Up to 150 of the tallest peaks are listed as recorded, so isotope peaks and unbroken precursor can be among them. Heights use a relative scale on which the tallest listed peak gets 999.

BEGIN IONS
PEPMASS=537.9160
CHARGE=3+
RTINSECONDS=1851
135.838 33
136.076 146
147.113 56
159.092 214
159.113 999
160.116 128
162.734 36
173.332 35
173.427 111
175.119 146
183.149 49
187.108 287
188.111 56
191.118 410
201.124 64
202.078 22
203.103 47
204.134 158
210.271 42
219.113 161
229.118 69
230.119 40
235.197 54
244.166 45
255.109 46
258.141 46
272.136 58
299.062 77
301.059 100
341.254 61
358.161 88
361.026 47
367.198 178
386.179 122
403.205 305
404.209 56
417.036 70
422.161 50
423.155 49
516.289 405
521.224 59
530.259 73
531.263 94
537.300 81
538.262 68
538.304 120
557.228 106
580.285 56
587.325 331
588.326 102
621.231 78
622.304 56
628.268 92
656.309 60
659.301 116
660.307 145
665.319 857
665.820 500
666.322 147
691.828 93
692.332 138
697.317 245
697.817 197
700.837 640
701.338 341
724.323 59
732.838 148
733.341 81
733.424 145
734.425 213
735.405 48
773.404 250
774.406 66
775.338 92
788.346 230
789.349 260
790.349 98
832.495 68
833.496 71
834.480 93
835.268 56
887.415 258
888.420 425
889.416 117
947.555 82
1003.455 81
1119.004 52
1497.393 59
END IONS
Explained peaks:
y1	175.119
y3	403.205
y4	516.289
y5	587.325
y6	773.404
y8	1003.455
y9²⁺	580.285
y11²⁺	697.317
y12²⁺	732.838
b2	219.113
y2-NH3	272.136
y3-NH3	386.179
y11-CH4SO²⁺	665.319
y12-CH4SO²⁺	700.837
y12-NH3²⁺	724.323
b6-CH4SO	660.307
b7-CH4SO	775.338
a2	191.118
immonium W	159.092
y3 M+1	404.209
y5 M+1	588.326
y11-CH4SO²⁺ M+1	665.820
y11-CH4SO²⁺ M+2	666.322
y11²⁺ M+1	697.817
y12-CH4SO²⁺ M+1	701.338
y12²⁺ M+1	733.341
y6 M+1	774.406
Best candidate: FASM(+15.99)RDDWAINNR 99%
PTMs: oxidation on M4
Molecular formula: C68H102N22O22S
Monoisotopic mass: 1610.7260 Da
Explained intensity: 48%
Observed mass: 1610.726 Da

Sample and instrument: Protease used: trypsin. MS2 spectra: HCD, acquired on Orbitrap Fusion.